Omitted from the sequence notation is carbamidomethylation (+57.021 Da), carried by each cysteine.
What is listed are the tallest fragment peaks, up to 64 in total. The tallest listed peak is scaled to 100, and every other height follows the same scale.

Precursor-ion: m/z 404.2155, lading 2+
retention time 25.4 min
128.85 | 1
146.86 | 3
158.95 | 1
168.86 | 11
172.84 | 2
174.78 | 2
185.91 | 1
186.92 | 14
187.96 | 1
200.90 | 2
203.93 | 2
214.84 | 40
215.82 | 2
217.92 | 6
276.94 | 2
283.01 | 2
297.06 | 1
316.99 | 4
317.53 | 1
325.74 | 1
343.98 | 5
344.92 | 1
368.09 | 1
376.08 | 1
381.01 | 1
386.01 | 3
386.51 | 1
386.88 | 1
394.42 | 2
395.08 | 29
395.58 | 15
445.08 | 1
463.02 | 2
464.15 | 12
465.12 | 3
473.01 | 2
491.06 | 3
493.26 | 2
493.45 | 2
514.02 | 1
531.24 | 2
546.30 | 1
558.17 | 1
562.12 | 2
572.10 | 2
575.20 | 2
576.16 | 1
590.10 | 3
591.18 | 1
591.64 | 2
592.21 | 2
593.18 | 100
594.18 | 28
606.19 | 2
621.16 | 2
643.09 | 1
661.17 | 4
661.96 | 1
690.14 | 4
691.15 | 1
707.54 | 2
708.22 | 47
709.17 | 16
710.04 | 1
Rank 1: VDEFVAK (almost certain, 99%)
Calculated mass: 806.4174 Da
Precursor error: -1.2 ppm
Matched intensity: 77%
Bond coverage: 6 of 6
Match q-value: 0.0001
Measured neutral mass: 806.416 Da
Peak identities: {"y1": 146.86, "a2": 186.92, "b2": 214.84, "y2": 217.92, "y3": 316.99, "b3": 343.98, "parent-H2O++": 395.08, "y4": 464.15, "y4 isotope": 465.12, "b4-H2O": 473.01, "b4": 491.06, "a5": 562.12, "b5": 590.10, "y5": 593.18, "y5 isotope": 594.18, "b6": 661.17, "y6-H2O": 690.14, "y6": 708.22, "y6 isotope": 709.17}

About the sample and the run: Derived from Rhizobium cf. leguminosarum. Conditions of this sample: material: whole cell lysate; treatment: sulfoquinovose. Proteolysis: trypsin. Fragmentation: CID; instrument: LTQ Orbitrap Elite. Fragment masses are of low resolution, good to about 0.5 m/z.